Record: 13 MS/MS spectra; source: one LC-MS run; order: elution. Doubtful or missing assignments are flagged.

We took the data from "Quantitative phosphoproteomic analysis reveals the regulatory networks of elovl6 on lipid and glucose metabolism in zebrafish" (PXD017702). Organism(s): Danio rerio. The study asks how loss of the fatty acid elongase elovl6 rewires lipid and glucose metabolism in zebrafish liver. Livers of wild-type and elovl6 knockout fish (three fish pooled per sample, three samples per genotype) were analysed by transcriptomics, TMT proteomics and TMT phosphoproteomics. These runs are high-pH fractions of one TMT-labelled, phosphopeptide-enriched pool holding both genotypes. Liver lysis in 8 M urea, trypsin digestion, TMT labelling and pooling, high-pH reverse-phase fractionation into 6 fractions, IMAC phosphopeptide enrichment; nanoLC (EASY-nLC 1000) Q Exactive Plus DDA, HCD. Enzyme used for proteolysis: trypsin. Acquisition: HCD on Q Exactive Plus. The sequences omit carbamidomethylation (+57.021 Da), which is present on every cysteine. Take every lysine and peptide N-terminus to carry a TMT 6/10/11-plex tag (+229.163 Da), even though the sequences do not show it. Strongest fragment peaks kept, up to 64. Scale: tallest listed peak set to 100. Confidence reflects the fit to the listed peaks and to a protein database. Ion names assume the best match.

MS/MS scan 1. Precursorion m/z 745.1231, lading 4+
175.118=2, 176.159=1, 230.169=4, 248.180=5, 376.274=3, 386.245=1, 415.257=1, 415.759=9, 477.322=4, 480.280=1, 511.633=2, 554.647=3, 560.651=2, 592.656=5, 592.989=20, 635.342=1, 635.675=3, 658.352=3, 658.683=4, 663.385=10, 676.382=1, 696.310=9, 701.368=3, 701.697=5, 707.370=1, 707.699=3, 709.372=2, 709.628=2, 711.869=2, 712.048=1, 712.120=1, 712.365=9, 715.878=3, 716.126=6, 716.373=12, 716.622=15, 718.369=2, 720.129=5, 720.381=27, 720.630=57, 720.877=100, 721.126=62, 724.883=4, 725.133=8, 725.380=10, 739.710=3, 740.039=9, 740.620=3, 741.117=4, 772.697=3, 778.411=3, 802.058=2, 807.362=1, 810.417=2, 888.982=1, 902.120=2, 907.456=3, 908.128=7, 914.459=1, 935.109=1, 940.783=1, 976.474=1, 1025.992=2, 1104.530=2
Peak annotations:
m/z 376.27: y1 +K
m/z 477.32: y2 +T
m/z 663.39: y4 +GE
m/z 778.41: y5 +N[+0.9840]
m/z 907.46: y6 +E
m/z 415.76: b4++
m/z 480.28: b5++ +E
m/z 511.63: b8+++ +SKE
m/z 554.65: b9+++ +E
m/z 592.66: b10+++ +N
m/z 635.34: b11+++ +Q
m/z 976.47: y7-H3PO4
m/z 1104.53: y8-H3PO4
m/z 720.63: p-H3PO4++++
m/z 740.62: p-H2O++++
m/z 230.17: cleaved tag
m/z 635.68: b11+++ M+1
m/z 720.88: p-H3PO4++++ M+1
m/z 721.13: p-H3PO4++++ M+2
Rank 1: GKADESKEENQS[+79.9663]EN[+0.9840]GETK (70%)
Precursor neutral mass: 2976.463 Da

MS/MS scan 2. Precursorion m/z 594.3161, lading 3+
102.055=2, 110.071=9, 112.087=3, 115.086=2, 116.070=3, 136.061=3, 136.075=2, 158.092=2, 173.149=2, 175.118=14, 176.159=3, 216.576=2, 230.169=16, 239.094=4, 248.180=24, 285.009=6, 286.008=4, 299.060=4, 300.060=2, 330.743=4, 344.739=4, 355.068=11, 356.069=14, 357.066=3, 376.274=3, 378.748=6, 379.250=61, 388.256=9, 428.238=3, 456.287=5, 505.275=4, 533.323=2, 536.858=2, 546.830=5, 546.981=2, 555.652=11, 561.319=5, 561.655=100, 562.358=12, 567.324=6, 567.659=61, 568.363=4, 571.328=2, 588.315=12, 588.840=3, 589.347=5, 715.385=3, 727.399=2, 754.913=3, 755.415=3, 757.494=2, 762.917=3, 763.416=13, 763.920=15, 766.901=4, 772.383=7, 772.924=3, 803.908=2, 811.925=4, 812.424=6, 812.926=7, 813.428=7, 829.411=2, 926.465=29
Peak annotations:
m/z 175.12: y1 +R
m/z 772.38: y8
m/z 829.41: y9 +G
m/z 926.47: y10 +P
m/z 344.74: b2++ +TK
m/z 428.24: b3++ +S[+79.9663]
m/z 505.28: b5++ +PG
m/z 803.91: b12++
m/z 158.09: y1-NH3
m/z 757.49: b3-H3PO4
m/z 379.25: b3-H3PO4++
m/z 456.29: b5-H3PO4++
m/z 533.32: b7-H3PO4++
m/z 561.66: p-H3PO4+++
m/z 588.32: p-H2O+++
m/z 102.06: Imm-E
m/z 112.09: Imm-R-NH3
m/z 230.17: cleaved tag
Rank 1: TKS[+79.9663]PGPGLSGGER (98%)
Modified residues: phosphorylation on S3; Share of listed intensity explained: 46%; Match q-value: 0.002; Protein's organism: Danio rerio; Precursor neutral mass: 1779.926 Da; Order not fixed by the main ion series: T1-K2, P6-E12

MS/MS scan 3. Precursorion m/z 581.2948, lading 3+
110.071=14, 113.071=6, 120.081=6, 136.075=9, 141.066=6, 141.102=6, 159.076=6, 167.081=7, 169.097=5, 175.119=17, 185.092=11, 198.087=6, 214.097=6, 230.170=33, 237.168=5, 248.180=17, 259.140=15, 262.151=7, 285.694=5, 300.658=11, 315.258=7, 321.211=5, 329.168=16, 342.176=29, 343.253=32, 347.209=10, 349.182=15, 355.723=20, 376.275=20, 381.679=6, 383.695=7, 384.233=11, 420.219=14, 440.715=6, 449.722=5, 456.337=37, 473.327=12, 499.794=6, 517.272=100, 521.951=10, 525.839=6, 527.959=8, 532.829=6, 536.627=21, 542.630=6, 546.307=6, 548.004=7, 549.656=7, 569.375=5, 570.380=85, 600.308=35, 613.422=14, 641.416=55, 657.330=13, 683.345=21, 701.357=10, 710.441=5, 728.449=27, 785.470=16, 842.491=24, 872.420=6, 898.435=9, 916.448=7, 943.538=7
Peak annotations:
m/z 175.12: y1 +R
m/z 262.15: y2 +S
m/z 349.18: y3 +S
m/z 420.22: y4 +A
m/z 517.27: y5 +P
m/z 259.14: y5++
m/z 343.25: b1 +L
m/z 456.34: b2 +L
m/z 570.38: b3 +N
m/z 641.42: b4 +A
m/z 728.45: b5 +S
m/z 785.47: b6 +G
m/z 842.49: b7 +G
m/z 943.54: b8 +T
m/z 600.31: y6-H3PO4
m/z 300.66: y6-H3PO4++
m/z 701.36: y7-H3PO4
m/z 916.45: y10-H3PO4
m/z 710.44: b5-H2O
m/z 315.26: a1
m/z 613.42: a4
m/z 141.07: int. AS-H2O
m/z 141.10: int. PA-CO
m/z 159.08: int. AS
m/z 169.10: int. PA
m/z 230.17: cleaved tag
Rank 1: LLNASGGTTT[+79.9663]PASSR (98%)
Modified residues: phosphorylation on T10; Share of listed intensity explained: 61%; Protein's organism: Danio rerio; Precursor neutral mass: 1740.863 Da; Peptide ends: one end was not made by the enzyme; Order not fixed by the main ion series: T9-T10

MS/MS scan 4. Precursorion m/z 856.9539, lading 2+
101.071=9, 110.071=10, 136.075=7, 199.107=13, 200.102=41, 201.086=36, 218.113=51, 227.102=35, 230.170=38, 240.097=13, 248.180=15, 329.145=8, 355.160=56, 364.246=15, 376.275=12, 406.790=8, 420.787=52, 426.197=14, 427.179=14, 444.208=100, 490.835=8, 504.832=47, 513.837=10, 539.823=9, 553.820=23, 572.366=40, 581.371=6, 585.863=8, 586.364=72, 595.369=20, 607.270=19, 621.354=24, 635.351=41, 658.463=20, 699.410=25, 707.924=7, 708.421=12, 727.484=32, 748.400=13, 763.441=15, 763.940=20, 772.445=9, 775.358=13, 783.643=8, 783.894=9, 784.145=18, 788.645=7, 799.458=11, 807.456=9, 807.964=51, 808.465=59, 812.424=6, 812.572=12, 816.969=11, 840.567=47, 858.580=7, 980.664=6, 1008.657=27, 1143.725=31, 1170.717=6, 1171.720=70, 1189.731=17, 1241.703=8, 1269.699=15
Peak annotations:
m/z 218.11: y2 +QA
m/z 444.21: y4 +PE
m/z 607.27: y5 +Y
m/z 775.36: y7 +PA
m/z 658.46: b2 +AK
m/z 553.82: b6++
m/z 1269.70: b7 +Y
m/z 635.35: b7++
m/z 748.40: b9++ +PE
m/z 812.42: b10++ +Q
m/z 200.10: y2-H2O
m/z 201.09: y2-NH3
m/z 329.15: y3-H2O
m/z 426.20: y4-H2O
m/z 427.18: y4-NH3
m/z 727.48: b3-H3PO4
m/z 807.46: b3-H2O
m/z 840.57: b4-H3PO4
m/z 1008.66: b6-H3PO4
m/z 504.83: b6-H3PO4++
m/z 1171.72: b7-H3PO4
m/z 586.36: b7-H3PO4++
m/z 699.41: b9-H3PO4++
m/z 763.44: b10-H3PO4++
m/z 1241.70: a7
m/z 807.96: p-H3PO4++
m/z 199.11: int. PE-CO
m/z 227.10: int. PE
m/z 355.16: int. PEQ
m/z 101.07: Imm-Q
m/z 136.08: Imm-Y
m/z 230.17: cleaved tag
m/z 763.94: b10-H3PO4++ M+1
m/z 808.47: p-H3PO4++ M+1
Rank 1: AKS[+79.9663]LPAYPEQA (99%)
Modified residues: phosphorylation on S3; Share of listed intensity explained: 71%; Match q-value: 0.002; Protein's organism: Danio rerio; Precursor neutral mass: 1711.893 Da; Peptide ends: one end was not made by the enzyme; Order not fixed by the main ion series: A1-K2, S3-L4, P5-A6, P8-E9

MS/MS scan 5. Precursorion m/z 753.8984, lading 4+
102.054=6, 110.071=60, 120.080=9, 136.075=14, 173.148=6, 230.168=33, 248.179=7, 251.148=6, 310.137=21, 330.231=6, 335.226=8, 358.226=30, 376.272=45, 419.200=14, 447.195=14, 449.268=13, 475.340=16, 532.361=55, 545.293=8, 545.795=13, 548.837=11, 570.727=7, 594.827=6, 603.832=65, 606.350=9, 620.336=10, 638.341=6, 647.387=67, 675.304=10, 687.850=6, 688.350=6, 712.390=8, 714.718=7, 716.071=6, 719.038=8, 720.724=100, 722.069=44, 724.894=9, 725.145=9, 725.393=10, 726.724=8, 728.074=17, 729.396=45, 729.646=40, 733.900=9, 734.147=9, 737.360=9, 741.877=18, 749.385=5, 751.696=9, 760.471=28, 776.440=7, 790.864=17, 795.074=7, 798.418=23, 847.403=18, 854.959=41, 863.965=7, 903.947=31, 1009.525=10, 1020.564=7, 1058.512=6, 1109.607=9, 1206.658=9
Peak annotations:
m/z 376.27: y1 +K
m/z 475.34: y2 +V
m/z 532.36: y3 +G
m/z 647.39: y4 +N[+0.9840]
m/z 760.47: y5 +L
m/z 449.27: y6++ +H
m/z 1109.61: y8 +PD
m/z 1206.66: y9 +P
m/z 603.83: y9++
m/z 358.23: b1 +Q
m/z 790.86: b9++
m/z 847.40: b10++ +I
m/z 903.95: b11++ +L
m/z 1058.51: b14++ +PPD
m/z 751.70: b15+++ +H
m/z 594.83: y9-H2O++
m/z 638.34: b4-H3PO4
m/z 620.34: b7-H3PO4++
m/z 741.88: b9-H3PO4++
m/z 798.42: b10-H3PO4++
m/z 854.96: b11-H3PO4++
m/z 1009.53: b14-H3PO4++
m/z 330.23: a1
m/z 729.40: p-H3PO4++++
m/z 749.39: p-H2O++++
m/z 251.15: int. HL
m/z 310.14: int. PPD
m/z 447.20: int. PPDH
m/z 675.30: int. PPDHLN[+0.9840]
m/z 102.05: Imm-E
m/z 110.07: Imm-H
m/z 230.17: cleaved tag
m/z 729.65: p-H3PO4++++ M+1
Rank 1: QPNS[+79.9663]KEDNEILPPDHLN[+0.9840]GVK (90%)
Modified residues: phosphorylation on S4 and deamidation on N17; Share of listed intensity explained: 66%; Protein's organism: Danio rerio; Precursor neutral mass: 3011.564 Da; Order not fixed by the main ion series: P2-E9, P13-D14

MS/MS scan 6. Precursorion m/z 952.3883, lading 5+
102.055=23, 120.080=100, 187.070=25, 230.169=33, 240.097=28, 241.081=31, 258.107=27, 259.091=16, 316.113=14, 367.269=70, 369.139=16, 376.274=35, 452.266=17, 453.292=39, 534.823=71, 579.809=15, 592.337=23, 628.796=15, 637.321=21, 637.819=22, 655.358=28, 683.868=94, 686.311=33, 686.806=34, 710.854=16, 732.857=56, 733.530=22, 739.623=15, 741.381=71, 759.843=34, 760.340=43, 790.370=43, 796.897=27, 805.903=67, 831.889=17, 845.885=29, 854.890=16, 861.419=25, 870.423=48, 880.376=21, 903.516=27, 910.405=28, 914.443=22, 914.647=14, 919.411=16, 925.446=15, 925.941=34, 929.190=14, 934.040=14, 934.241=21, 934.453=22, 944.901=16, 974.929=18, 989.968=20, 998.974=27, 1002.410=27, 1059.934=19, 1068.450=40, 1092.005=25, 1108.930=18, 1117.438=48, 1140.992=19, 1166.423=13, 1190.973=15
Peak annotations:
m/z 376.27: y1 +K
m/z 733.53: y2 +K
m/z 367.27: y2++
m/z 453.29: y4++ +GD
m/z 534.82: y5++ +Y
m/z 592.34: y6++ +D
m/z 732.86: y9++ +GGS[+79.9663]
m/z 790.37: y10++ +D
m/z 854.89: y11++ +E
m/z 919.41: y12++ +E
m/z 1140.99: y16++
m/z 452.27: b4++
m/z 628.80: b7++ +S[+79.9663]AD
m/z 686.31: b8++ +D
m/z 759.84: b9++ +F
m/z 655.36: y8-H3PO4++
m/z 683.87: y9-H3PO4++
m/z 741.38: y10-H3PO4++
m/z 805.90: y11-H3PO4++
m/z 845.89: y11-H2O++
m/z 870.42: y12-H3PO4++
m/z 910.41: y12-H2O++
m/z 934.45: y13-H3PO4++
m/z 974.93: y13-NH3++
m/z 998.97: y14-H3PO4++
m/z 1092.01: y16-H3PO4++
m/z 579.81: b7-H3PO4++
m/z 637.32: b8-H3PO4++
m/z 710.85: b9-H3PO4++
m/z 880.38: b12-H3PO4++
m/z 944.90: b13-H3PO4++
m/z 1002.41: b14-H3PO4++
m/z 187.07: int. AD
m/z 240.10: int. EQ-H2O
m/z 241.08: int. EE-H2O
m/z 258.11: int. EQ
m/z 259.09: int. EE
m/z 316.11: int. GEE
m/z 102.06: Imm-E
m/z 120.08: Imm-F
m/z 230.17: cleaved tag
m/z 637.82: b8-H3PO4++ M+1
m/z 686.81: b8++ M+1
m/z 760.34: b9++ M+1
Rank 1: SKNDS[+79.9663]ADDFGS[+79.9663]DEDNDFGEEQEEDGGS[+79.9663]DYGDKK (95%)
Modified residues: phosphorylation on S5, phosphorylation on S11 and phosphorylation on S27; Share of listed intensity explained: 77%; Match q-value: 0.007; Protein's organism: Danio rerio; Precursor neutral mass: 4756.905 Da; Order not fixed by the main ion series: S1-D4, S5-D7, G10-F17, G18-Q21, G25-S27, G30-D31

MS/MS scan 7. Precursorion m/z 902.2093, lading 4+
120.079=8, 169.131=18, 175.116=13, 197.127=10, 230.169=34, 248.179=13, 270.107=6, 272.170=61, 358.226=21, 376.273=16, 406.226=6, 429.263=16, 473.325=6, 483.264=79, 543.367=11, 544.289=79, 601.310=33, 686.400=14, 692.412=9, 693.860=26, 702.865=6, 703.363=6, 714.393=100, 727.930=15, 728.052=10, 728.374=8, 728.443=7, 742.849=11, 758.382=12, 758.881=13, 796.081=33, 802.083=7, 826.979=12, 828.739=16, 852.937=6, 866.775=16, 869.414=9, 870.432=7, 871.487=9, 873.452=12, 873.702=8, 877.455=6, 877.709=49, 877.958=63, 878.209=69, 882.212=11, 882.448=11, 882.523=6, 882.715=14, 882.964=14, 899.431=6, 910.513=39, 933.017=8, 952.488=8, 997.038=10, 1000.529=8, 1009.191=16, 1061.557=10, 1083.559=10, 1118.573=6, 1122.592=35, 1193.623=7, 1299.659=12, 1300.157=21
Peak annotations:
m/z 175.12: y1 +R
m/z 272.17: y2 +P
m/z 483.26: y4 +PN
m/z 742.85: y12++
m/z 828.74: y19+++
m/z 358.23: b1 +Q
m/z 429.26: b2 +A
m/z 544.29: b3 +N[+0.9840]
m/z 601.31: b4 +G
m/z 714.39: b5 +I
m/z 910.51: b7 +PV
m/z 693.86: y12-H3PO4++
m/z 758.38: y13-H3PO4++
m/z 1193.62: y19-H3PO4++
m/z 686.40: a5
m/z 882.52: a7
m/z 877.46: p-H3PO4++++
m/z 169.13: int. PV-CO
m/z 197.13: int. PV
m/z 120.08: Imm-F
m/z 230.17: cleaved tag
m/z 758.88: y13-H3PO4++ M+1
m/z 877.71: p-H3PO4++++ M+1
m/z 877.96: p-H3PO4++++ M+2
m/z 878.21: p-H3PO4++++ M+3
Rank 1: QAN[+0.9840]GIPVPNGFPKPDEPPELNRQS[+79.9663]PNPR via the M+1 peak (90%)
Modified residues: deamidation on N3 and phosphorylation on S24; Share of listed intensity explained: 65%; Protein's organism: Danio rerio; Precursor neutral mass: 3604.808 Da (M+1 peak); Order not fixed by the main ion series: P6-V7, P8-N9, G10-E16, P17-S24, P25-N26

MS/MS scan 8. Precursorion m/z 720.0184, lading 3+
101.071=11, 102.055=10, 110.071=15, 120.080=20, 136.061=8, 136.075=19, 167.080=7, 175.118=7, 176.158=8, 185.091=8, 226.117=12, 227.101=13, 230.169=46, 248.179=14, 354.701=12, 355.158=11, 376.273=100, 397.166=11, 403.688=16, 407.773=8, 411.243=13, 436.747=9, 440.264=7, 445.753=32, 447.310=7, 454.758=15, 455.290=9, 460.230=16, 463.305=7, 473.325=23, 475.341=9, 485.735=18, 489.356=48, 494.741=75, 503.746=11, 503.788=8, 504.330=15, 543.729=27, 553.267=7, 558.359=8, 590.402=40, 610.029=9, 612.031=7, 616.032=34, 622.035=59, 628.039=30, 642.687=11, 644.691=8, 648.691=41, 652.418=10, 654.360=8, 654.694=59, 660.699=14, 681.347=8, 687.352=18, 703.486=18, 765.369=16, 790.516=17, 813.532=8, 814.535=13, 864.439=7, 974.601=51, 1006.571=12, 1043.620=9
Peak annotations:
m/z 376.27: y1 +K
m/z 489.36: y2 +L
m/z 590.40: y3 +T
m/z 703.49: y4 +L
m/z 790.52: y5 +S
m/z 974.60: y7 +PS
m/z 397.17: b1 +S[+79.9663]
m/z 553.27: b2 +R
m/z 1043.62: y8-H3PO4
m/z 455.29: b2-H3PO4
m/z 403.69: b5-H3PO4++
m/z 460.23: b6-H3PO4++
m/z 543.73: b7-H3PO4++
m/z 687.35: p-H3PO4+++
m/z 230.17: cleaved tag
Rank 1: S[+79.9663]RPSS[+79.9663]LS[+79.9663]PSSLTLK (65%) / S[+79.9663]RPS[+79.9663]SLS[+79.9663]PSSLTLK (30%)
Protein's organism: Danio rerio; Precursor neutral mass: 2157.033 Da

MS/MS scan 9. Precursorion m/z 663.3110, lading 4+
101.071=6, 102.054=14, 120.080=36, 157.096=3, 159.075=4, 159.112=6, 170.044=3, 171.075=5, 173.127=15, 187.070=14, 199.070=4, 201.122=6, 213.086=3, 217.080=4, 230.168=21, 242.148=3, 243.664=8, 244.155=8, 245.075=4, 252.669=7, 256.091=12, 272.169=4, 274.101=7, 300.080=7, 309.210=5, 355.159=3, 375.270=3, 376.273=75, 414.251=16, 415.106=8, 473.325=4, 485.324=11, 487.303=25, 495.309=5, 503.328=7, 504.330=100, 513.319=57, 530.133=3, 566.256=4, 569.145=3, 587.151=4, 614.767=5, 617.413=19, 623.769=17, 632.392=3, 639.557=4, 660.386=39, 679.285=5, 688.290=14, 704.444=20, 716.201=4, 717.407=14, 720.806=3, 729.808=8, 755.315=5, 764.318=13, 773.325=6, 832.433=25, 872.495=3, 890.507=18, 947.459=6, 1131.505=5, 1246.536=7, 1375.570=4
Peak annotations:
m/z 376.27: y1 +K
m/z 504.33: y2 +Q
m/z 252.67: y2++
m/z 617.41: y3 +L
m/z 309.21: y3++
m/z 704.44: y4 +S
m/z 890.51: y6 +GE
m/z 414.25: b2 +PS
m/z 513.32: b3 +V
m/z 660.39: b4 +F
m/z 717.41: b5 +G
m/z 832.43: b6 +D
m/z 947.46: b7 +D
m/z 487.30: y2-NH3
m/z 244.16: y2-NH3++
m/z 872.50: y6-H2O
m/z 495.31: b3-H2O
m/z 1131.51: b9-H3PO4
m/z 1246.54: b10-H3PO4
m/z 1375.57: b11-H3PO4
m/z 485.32: a3
m/z 632.39: a4
m/z 157.10: int. VG
m/z 159.08: int. GE-CO
m/z 173.13: int. SL-CO
m/z 187.07: int. GE
m/z 199.07: int. ES-H2O
m/z 201.12: int. SL
m/z 217.08: int. ES
m/z 242.15: int. LQ
m/z 245.08: int. DE
m/z 256.09: int. GES-H2O
m/z 274.10: int. GES
m/z 101.07: Imm-Q
m/z 102.05: Imm-E
m/z 120.08: Imm-F
m/z 230.17: cleaved tag
Rank 1: PSVFGDDS[+79.9663]DDETSVGESLQK (99%)
Modified residues: phosphorylation on S8; Share of listed intensity explained: 80%; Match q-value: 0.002; Protein's organism: Danio rerio; Precursor neutral mass: 2649.215 Da; Order not fixed by the main ion series: P1-S2, S8-V14, G15-E16

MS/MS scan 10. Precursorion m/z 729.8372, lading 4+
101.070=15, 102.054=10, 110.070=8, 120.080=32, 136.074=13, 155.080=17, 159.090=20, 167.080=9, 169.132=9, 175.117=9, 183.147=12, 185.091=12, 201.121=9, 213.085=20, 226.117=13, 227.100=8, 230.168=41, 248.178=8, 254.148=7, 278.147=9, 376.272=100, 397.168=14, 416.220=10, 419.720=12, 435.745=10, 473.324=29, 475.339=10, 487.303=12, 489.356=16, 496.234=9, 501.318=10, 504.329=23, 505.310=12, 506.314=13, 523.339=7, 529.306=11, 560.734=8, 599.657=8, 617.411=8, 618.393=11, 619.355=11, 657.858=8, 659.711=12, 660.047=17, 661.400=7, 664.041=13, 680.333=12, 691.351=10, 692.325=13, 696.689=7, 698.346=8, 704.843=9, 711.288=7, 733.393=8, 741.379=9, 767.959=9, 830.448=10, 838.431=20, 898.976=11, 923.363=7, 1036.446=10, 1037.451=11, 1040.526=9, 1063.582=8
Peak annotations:
m/z 175.12: y1 +R
m/z 416.22: y4 +PGS
m/z 529.31: y5 +I
m/z 741.38: y7 +PD
m/z 838.43: y8 +P
m/z 419.72: y8++
m/z 1040.53: y10 +TT
m/z 397.17: b1 +S[+79.9663]
m/z 101.07: Imm-Q
m/z 120.08: Imm-F
m/z 159.09: Imm-W
m/z 230.17: cleaved tag
Rank 1: S[+79.9663]FNN[+0.9840]SSSSDLQNWVTTPPDIPGSR (15%) / S[+79.9663]FNNSSSSDLQN[+0.9840]WVTTPPDIPGSR (10%) / S[+79.9663]FNNSSSSDLQNWVTTPPDIPGSR via the M+1 peak (10%) / S[+79.9663]FN[+0.9840]NSSSSDLQNWVTTPPDIPGSR (10%)
Precursor neutral mass: 2915.320 Da

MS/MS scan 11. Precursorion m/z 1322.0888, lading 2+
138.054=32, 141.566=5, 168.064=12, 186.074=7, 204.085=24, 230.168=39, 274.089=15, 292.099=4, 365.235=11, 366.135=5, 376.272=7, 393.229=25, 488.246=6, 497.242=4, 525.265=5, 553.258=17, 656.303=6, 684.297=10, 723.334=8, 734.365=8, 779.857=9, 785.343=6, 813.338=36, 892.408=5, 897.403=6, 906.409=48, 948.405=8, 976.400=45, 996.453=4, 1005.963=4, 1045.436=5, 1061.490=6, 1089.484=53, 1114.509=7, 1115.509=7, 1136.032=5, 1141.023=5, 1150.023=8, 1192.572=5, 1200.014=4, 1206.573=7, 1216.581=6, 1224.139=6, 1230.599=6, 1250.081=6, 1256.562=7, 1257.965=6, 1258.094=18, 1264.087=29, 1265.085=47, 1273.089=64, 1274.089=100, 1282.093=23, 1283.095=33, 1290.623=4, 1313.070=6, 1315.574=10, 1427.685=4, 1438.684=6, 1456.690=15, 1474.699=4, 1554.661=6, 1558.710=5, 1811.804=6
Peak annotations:
m/z 734.37: y7
m/z 1554.66: y14
m/z 393.23: b1 +Y
m/z 553.26: b2 +C
m/z 684.30: b3 +M
m/z 813.34: b4 +E
m/z 976.40: b5 +Y
m/z 1089.48: b6 +I
m/z 1315.57: b8 +PE
m/z 1558.71: b10 +SR
m/z 779.86: b10++
m/z 1230.60: y12-H3PO4
m/z 1456.69: y14-H3PO4
m/z 1811.80: b13-H3PO4
m/z 906.41: b13-H3PO4++
m/z 1045.44: b15-H2O++
m/z 1114.51: b17-H3PO4++
m/z 1150.02: b18-H3PO4++
m/z 1206.57: b19-H3PO4++
m/z 365.24: a1
m/z 525.27: a2
m/z 656.30: a3
m/z 785.34: a4
m/z 948.41: a5
m/z 1061.49: a6
m/z 1273.09: p-H3PO4++
m/z 1313.07: p-H2O++
m/z 488.25: int. PTAFA
m/z 230.17: cleaved tag
Rank 1: YCMEYIPESRPSS[+79.9663]PTAFALD (85%) / YCMEYIPESRPS[+79.9663]SPTAFALD (10%)
Modified residues: phosphorylation on S13; Share of listed intensity explained: 51%; Protein's organism: Danio rerio; Precursor neutral mass: 2642.163 Da; Peptide ends: one end was not made by the enzyme; Order not fixed by the main ion series: P7-E8, S9-R10, P11-S13, P14-D20

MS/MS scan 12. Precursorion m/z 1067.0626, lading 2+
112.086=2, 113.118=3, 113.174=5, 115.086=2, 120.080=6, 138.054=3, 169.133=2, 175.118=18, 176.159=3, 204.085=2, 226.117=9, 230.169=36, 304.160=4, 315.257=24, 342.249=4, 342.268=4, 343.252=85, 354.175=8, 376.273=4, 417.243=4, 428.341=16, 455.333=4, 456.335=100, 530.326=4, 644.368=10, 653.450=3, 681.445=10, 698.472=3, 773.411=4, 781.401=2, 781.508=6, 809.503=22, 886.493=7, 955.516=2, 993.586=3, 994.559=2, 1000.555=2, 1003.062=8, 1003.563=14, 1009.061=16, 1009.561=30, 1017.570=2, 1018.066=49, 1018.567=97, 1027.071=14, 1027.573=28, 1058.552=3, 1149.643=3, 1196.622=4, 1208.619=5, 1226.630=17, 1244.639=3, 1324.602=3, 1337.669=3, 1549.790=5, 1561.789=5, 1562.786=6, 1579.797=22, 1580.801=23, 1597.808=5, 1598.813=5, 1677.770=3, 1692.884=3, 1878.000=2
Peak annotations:
m/z 175.12: y1 +R
m/z 304.16: y2 +E
m/z 417.24: y3 +L
m/z 530.33: y4 +L
m/z 644.37: y5 +N
m/z 773.41: y6 +E
m/z 886.49: y7 +L
m/z 1324.60: y11
m/z 1677.77: y14 +PQQ
m/z 343.25: b1 +L
m/z 456.34: b2 +L
m/z 681.45: b4 +PQ
m/z 809.50: b5 +Q
m/z 993.59: b7 +PS
m/z 955.52: y8-H3PO4
m/z 1226.63: y11-H3PO4
m/z 1579.80: y14-H3PO4
m/z 1692.88: y15-H3PO4
m/z 1149.64: b9-H3PO4
m/z 315.26: a1
m/z 428.34: a2
m/z 653.45: a4
m/z 781.51: a5
m/z 1018.07: p-H3PO4++
m/z 226.12: int. PQ
m/z 354.18: int. PQQ
m/z 112.09: Imm-R-NH3
m/z 230.17: cleaved tag
m/z 1018.57: p-H3PO4++ M+1
m/z 1580.80: y14-H3PO4 M+1
Rank 1: LLPQQPSSS[+79.9663]LENLLER (80%) / LLPQQPSS[+79.9663]SLENLLER (15%)
Protein's organism: Danio rerio; Precursor neutral mass: 2132.111 Da

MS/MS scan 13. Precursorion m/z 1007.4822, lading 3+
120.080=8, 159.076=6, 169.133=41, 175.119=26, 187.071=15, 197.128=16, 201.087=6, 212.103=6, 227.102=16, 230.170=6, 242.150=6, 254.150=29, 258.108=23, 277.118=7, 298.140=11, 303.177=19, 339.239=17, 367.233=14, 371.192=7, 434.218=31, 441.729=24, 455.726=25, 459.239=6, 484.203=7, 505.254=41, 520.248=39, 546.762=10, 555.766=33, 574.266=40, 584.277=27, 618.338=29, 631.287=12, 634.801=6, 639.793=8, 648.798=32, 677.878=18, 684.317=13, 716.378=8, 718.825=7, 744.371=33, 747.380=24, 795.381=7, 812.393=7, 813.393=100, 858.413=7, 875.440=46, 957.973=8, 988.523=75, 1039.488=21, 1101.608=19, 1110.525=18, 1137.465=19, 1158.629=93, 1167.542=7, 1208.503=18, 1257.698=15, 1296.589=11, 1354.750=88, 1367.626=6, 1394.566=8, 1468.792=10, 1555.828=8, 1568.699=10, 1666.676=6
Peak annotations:
m/z 175.12: y1 +R
m/z 303.18: y2 +Q
m/z 434.22: y3 +M
m/z 505.25: y4 +A
m/z 618.34: y5 +L
m/z 747.38: y6 +E
m/z 875.44: y7 +Q
m/z 988.52: y8 +L
m/z 1101.61: y9 +I
m/z 1158.63: y10 +G
m/z 1257.70: y11 +V
m/z 1354.75: y12 +P
m/z 677.88: y12++
m/z 1468.79: y13 +N
m/z 1555.83: y14 +S
m/z 459.24: b2 +DN
m/z 574.27: b3 +N[+0.9840]
m/z 631.29: b4 +G
m/z 744.37: b5 +L
m/z 1137.47: b8 +S[+79.9663]PE
m/z 1208.50: b9 +A
m/z 1394.57: b11 +GE
m/z 1666.68: b14 +ASN
m/z 858.41: y7-NH3
m/z 813.39: b6-H3PO4
m/z 1039.49: b8-H3PO4
m/z 1110.53: b9-H3PO4
m/z 1167.54: b10-H3PO4
m/z 1296.59: b11-H3PO4
m/z 1367.63: b12-H3PO4
m/z 1568.70: b14-H3PO4
m/z 716.38: a5
m/z 159.08: int. AS
m/z 169.13: int. PV-CO
m/z 187.07: int. GE
m/z 197.13: int. PV
m/z 201.09: int. EA
m/z 212.10: int. NP
m/z 227.10: int. PE
m/z 242.15: int. LQ
m/z 254.15: int. PVG
m/z 258.11: int. QE
m/z 298.14: int. PEA
m/z 367.23: int. PVGI
m/z 371.19: int. LQE
m/z 484.20: int. PEAGE
m/z 230.17: cleaved tag
Rank 1: DNN[+0.9840]GLS[+79.9663]PEAGEASNPVGILQELAMQR (90%)
Modified residues: deamidation on N3 and phosphorylation on S6; Share of listed intensity explained: 80%; Protein's organism: Danio rerio; Precursor neutral mass: 3019.425 Da; Order not fixed by the main ion series: D1-N2, S6-E8, G10-E11